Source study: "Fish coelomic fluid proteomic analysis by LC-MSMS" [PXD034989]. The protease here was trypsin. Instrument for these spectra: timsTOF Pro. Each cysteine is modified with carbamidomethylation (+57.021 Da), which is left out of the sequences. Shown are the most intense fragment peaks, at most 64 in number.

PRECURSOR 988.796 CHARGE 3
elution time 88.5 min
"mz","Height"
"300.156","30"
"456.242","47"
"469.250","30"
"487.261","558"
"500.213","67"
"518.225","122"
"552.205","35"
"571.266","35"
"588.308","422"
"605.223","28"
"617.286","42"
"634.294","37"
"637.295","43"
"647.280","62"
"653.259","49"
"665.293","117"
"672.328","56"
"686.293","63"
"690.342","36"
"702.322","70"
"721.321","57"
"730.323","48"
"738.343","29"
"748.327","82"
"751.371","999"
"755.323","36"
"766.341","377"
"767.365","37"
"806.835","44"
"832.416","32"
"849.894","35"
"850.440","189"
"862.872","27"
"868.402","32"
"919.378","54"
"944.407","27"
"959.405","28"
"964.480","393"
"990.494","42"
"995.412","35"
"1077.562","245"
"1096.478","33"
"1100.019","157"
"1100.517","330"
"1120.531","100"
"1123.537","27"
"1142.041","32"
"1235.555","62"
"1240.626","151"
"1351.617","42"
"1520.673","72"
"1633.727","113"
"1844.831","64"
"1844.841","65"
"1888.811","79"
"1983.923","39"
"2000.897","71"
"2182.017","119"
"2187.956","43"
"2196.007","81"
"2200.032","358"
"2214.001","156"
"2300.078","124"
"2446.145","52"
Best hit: SMALDFTPTGVSEDCLYLNVYTPSQR - fairly high
PTMs: only the fixed ones; Backbone bonds with an ion: 11 of 25; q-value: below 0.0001; Protein: Carboxylic ester hydrolase (ces3, A0A6P6RBN3); Residues: 103-128; Stretches of unproven order: S1-D5, P8-V11, S12-L16, P23-R26
Peaks accounted for: 487.261 = y4 | 588.308 = y5 | 751.371 = y6 | 850.440 = y7 | 964.480 = y8 | 1077.562 = y9 | 1240.626 = y10 | 1844.841 = y15 | 1100.019 = y19++ | 2300.078 = y20 | 518.225 = b5 | 665.293 = b6 | 766.341 = b7 | 1120.531 = b11 | 2000.897 = b18 | 2214.001 = b20 | 469.250 = y4-H2O | 2182.017 = y19-NH3 | 500.213 = b5-H2O | 647.280 = b6-H2O | 748.327 = b7-H2O | 2196.007 = b20-H2O | 637.295 = a6 | 738.343 = a7 | 300.156 = int(ALD) | 571.266 = int(PTGVSE) | 1100.517 = y19++ isotope